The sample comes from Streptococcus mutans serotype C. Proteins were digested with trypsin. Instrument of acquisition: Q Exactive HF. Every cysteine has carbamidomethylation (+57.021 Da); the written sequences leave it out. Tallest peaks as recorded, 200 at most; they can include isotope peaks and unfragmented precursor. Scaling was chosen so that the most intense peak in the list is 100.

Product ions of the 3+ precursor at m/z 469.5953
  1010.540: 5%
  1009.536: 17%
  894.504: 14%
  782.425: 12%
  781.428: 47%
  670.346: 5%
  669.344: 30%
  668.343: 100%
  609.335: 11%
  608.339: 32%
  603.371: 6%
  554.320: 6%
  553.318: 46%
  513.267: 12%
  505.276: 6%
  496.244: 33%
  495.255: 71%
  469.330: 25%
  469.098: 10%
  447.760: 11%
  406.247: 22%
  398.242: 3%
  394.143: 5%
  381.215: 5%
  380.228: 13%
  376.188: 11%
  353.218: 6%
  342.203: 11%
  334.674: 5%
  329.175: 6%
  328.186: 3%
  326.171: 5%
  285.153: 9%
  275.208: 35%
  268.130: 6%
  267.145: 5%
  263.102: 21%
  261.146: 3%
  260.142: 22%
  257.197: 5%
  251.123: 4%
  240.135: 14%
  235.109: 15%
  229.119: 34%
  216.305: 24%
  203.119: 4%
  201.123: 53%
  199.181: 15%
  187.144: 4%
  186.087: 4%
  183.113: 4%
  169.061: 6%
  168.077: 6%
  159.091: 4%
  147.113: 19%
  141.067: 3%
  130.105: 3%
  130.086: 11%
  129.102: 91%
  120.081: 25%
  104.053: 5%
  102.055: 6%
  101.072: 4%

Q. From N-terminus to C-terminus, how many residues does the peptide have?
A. 12 residues in total.

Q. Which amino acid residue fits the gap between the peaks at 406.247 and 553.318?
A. The gap comes to 147.071. The residue that fits is phenylalanine (F), residue mass 147.068.

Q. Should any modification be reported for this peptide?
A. No, none.

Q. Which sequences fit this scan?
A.
#1 QGVLDLIDFMKK, probability 99%

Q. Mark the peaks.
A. 668.343 is y5, 129.102 is y1-H2O, 495.255 is b5-H2O, 201.123 is internal LD-CO, 781.428 is y6, 553.318 is y4, 275.208 is y2, 229.119 is internal LD, 496.244 is b5-NH3, 608.339 is b6-H2O, 669.344 is y5 13C, 120.081 is imm. F, 406.247 is y3, 260.142 is internal MK, 263.102 is internal DF, 147.113 is y1, 1009.536 is y8, 235.109 is internal DF-CO, 894.504 is y7, 380.228 is b4-H2O, 782.425 is y6 13C, 513.267 is b5, 130.086 is y1-NH3, 447.760 is y7²⁺, 376.188 is internal IDF, 342.203 is internal LDL, 285.153 is b3, 505.276 is y8²⁺, 168.077 is b2-H2O, 268.130 is b3-NH3, 169.061 is b2-NH3, 554.320 is y4 13C, 267.145 is b3-H2O, 257.197 is y2-H2O, 670.346 is y5 13C2, 104.053 is imm. M, 394.143 is internal DFM, 334.674 is y5²⁺, 381.215 is b4-NH3, 1010.540 is y8 13C, 101.072 is a1, 186.087 is b2, 398.242 is b4, 261.146 is internal MK 13C, 328.186 is internal VLD, 130.105 is y1-H2O 13C

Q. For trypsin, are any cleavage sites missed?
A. Yes, 1; the enzyme did not cut after K11.

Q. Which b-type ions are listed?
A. b2, b3, b4 and b5.

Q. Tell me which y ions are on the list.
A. y1, y2, y3, y4, y5, y6, y7 and y8.